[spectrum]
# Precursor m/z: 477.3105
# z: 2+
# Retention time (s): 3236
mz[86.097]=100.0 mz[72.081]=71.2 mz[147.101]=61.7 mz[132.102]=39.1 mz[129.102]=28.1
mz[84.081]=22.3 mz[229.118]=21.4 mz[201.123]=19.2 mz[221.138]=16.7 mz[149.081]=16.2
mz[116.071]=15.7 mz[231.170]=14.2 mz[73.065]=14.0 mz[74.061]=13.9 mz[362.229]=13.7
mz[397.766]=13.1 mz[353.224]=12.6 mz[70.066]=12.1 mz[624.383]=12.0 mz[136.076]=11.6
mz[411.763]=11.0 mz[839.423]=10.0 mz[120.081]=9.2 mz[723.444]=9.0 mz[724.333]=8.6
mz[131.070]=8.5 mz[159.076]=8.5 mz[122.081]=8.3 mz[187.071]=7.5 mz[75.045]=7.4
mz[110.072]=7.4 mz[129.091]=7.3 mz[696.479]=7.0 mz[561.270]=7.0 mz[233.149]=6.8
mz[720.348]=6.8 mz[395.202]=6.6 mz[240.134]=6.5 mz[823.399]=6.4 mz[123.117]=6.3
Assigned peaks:
132.102  y(1) +L
231.170  y(2) +V
696.479  y(6)
723.444  b(6)
362.229  b(6)++
411.763  b(7)++ +V
240.134  b(2)-H2O
70.066  imm. P
72.081  imm. V
84.081  imm. K-NH3
86.097  imm. L/I
Likeliest peptide: KELVPRVL
Assignment confidence: 0.80
Other candidates: none of these 0.20

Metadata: The sample analysed here came from Homo sapiens. Sample conditions: strain: HMy2.C1R transfected with HLA-B*40:02; material: B lymphoblastoid cells; extract: HLA class I-bound peptides (W6/32 immunoaffinity, acid elution). The peptides under study were measured in the absence of a protease digestion step. Mass spectrometer Q Exactive, fragmentation HCD.